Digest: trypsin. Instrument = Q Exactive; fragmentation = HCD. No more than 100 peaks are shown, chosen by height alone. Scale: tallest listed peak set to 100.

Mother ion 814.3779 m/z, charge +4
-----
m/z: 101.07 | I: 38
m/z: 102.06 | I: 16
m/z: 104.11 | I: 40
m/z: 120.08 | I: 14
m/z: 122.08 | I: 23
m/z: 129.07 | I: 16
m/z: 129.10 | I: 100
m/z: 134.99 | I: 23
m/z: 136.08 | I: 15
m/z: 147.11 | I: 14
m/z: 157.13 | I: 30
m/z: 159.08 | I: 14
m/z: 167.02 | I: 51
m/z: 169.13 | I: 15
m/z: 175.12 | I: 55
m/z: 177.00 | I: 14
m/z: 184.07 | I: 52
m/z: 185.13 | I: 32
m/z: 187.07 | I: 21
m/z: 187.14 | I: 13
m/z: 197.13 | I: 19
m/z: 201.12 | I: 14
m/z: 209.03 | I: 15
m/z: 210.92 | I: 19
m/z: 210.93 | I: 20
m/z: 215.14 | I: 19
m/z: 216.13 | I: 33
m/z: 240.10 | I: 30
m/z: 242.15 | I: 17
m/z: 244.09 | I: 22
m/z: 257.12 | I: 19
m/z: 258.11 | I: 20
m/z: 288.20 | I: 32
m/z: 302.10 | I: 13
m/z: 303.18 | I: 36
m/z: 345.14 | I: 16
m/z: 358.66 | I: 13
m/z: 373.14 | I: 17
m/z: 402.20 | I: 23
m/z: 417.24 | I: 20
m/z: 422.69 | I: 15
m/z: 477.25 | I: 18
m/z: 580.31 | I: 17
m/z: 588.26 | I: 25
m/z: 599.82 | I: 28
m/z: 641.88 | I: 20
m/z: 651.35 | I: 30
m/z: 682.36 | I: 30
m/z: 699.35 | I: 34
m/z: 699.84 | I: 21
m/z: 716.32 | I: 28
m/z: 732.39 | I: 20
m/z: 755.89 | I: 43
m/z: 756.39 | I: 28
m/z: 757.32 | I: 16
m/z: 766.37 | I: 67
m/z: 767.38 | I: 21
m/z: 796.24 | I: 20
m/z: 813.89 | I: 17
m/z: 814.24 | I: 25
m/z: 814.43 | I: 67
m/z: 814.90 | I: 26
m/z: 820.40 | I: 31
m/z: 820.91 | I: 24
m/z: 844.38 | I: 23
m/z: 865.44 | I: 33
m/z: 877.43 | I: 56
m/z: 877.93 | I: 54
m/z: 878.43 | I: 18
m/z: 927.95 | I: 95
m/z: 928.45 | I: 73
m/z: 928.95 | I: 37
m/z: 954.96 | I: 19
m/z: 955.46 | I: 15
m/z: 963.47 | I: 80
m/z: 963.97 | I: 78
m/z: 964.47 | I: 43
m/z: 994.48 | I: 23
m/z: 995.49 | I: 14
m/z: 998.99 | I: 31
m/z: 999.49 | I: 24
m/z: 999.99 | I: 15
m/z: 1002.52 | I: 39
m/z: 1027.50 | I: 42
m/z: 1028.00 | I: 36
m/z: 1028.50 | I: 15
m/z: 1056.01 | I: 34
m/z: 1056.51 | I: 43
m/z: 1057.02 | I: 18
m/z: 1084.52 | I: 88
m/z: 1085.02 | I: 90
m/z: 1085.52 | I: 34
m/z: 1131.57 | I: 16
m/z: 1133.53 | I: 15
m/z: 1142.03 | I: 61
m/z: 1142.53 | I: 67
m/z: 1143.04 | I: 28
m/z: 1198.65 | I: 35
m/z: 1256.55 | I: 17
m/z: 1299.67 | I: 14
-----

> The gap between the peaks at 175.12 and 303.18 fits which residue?
A difference of 128.06 is observed; it matches glutamine (Q), residue mass 128.06.

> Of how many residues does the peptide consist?
The peptide is 30 residues long.

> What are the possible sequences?
SKADGEQQQDGGGAATNELTEVDRDLHEQR
Assignment confidence: 0.99
Alternatives: none close

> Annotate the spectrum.
m/z 101.07: imm. Q
m/z 102.06: imm. E
m/z 129.07: int GA
m/z 159.08: int AD-CO
m/z 175.12: y1
m/z 187.07: int AD
m/z 187.14: int LT-CO
m/z 197.13: int LT-H2O
m/z 215.14: int LT
m/z 216.13: b2
m/z 240.10: int EQ-H2O
m/z 244.09: int QD
m/z 257.12: int QQ
m/z 258.11: int EQ
m/z 302.10: int DGE
m/z 303.18: y2
m/z 345.14: int TNE
m/z 358.66: b7^2+
m/z 373.14: int ADGE
m/z 402.20: b4
m/z 422.69: b8^2+
m/z 477.25: y7^2+
m/z 588.26: b6
m/z 682.36: y5
m/z 699.35: y11^2+
m/z 699.84: y11^2+ isotope
m/z 716.32: b7
m/z 755.89: y12^2+
m/z 756.39: y12^2+ isotope
m/z 820.40: y13^2+
m/z 820.91: y13^2+ isotope
m/z 844.38: b8
m/z 877.43: y14^2+
m/z 877.93: y14^2+ isotope
m/z 878.43: y14^2+ 2nd isotope
m/z 927.95: y15^2+
m/z 928.45: y15^2+ isotope
m/z 928.95: y15^2+ 2nd isotope
m/z 954.96: y16-NH3^2+
m/z 955.46: y16-NH3^2+ isotope
m/z 963.47: y16^2+
m/z 963.97: y16^2+ isotope
m/z 964.47: y16^2+ 2nd isotope
m/z 998.99: y17^2+
m/z 999.49: y17^2+ isotope
m/z 999.99: y17^2+ 2nd isotope
m/z 1027.50: y18^2+
m/z 1028.00: y18^2+ isotope
m/z 1028.50: y18^2+ 2nd isotope
m/z 1056.01: y19^2+
m/z 1056.51: y19^2+ isotope
m/z 1057.02: y19^2+ 2nd isotope
m/z 1084.52: y20^2+
m/z 1085.02: y20^2+ isotope
m/z 1085.52: y20^2+ 2nd isotope
m/z 1133.53: y21-NH3^2+
m/z 1142.03: y21^2+
m/z 1142.53: y21^2+ isotope
m/z 1143.04: y21^2+ 2nd isotope

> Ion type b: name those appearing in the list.
b2, b4, b6, b7 and b8.

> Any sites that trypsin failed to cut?
2, on the C-terminal side of K2 and R24.

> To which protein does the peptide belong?
TLC domain-containing protein (A0A1I8HMR7), residues 351 to 380; number of other genes with the same peptide: 1.

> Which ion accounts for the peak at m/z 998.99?
m/z 998.99 represents y17^2+, namely the last 17 residues (AATNELTEVDRDLHEQR), charge 2+.